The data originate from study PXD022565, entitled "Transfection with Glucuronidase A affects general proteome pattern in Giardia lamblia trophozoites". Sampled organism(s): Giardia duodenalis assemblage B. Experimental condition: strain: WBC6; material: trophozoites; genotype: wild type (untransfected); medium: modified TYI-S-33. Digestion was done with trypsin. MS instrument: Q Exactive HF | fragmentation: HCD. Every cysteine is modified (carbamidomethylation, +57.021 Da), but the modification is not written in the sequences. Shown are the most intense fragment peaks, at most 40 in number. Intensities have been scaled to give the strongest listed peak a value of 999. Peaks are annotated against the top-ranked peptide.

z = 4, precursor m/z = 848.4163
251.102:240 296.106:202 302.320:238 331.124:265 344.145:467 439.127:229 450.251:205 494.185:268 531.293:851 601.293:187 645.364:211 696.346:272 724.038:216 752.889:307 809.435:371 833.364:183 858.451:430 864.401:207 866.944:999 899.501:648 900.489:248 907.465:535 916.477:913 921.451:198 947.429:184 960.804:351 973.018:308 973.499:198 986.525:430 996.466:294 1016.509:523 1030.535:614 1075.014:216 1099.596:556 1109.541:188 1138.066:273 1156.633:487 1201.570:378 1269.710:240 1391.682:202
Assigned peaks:
- y4, 531.293
- y8, 899.501
- y8^2+, 450.251
- y9 +S, 986.525
- y10 +L, 1099.596
- y11 +G, 1156.633
- y12 +L, 1269.710
- y19^2+, 1030.535
- y29^3+, 1016.509
- b3 +VED, 344.145
- y18-18^2+, 973.018
- y18-17^2+, 973.499
Candidates, best first:
#1 VEDPAGSGSCSQRPPQMHSILGLSPSALPTWK: 90%
Chemical formula: C146H232N42O47S2
Precursor error: -4.0 ppm
Matched intensity: 39%
Backbone bonds with an ion: 8 of 31
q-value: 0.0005
Precursor neutral mass: 3389.636 Da